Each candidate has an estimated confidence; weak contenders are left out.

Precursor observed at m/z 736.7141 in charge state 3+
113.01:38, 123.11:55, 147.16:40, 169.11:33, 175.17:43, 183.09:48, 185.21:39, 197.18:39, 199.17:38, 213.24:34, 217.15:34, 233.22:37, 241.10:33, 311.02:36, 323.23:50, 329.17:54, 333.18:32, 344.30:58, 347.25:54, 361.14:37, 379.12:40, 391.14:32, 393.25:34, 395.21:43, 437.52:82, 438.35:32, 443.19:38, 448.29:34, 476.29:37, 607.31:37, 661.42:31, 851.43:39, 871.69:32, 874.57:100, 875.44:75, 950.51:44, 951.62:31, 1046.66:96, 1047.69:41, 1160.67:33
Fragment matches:
ion	m/z
y1	147.16
y3	347.25
y4	448.29
y8	874.57
y10	1046.66
b5	607.31
b7	851.43
b8	950.51
b2-H2O	169.11
b3-H2O	329.17
b8 13C	951.62
y10 13C	1047.69
Sequence: EGC[Carbamidomethyl]FIPFVVLGDPSLETSIK
Posterior probability: 0.90
Other candidates: none close
Chemical formula: C101H158N22O31S
Calculated monoisotopic mass: 2207.1184 Da
Precursor mass error: +0.9 ppm
Bonds covered: 8 of 19
Order taken from the database: E1-I5, P6-F7, V9-L10, G11-D12, P13-E16, S18-I19

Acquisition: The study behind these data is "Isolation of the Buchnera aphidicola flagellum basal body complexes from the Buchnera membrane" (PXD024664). The origin of the sample is Buchnera aphidicola str. APS (Acyrthosiphon pisum). Sample conditions: strain: APS (symbiont of Acyrthosiphon pisum); material: Buchnera cells isolated from pea aphids; host: Acyrthosiphon pisum line LSR1, 4th instar. Proteins were proteolysed with trypsin. Note that the instrument was Orbitrap Fusion. MS2 resolution: low (0.5 m/z tolerance).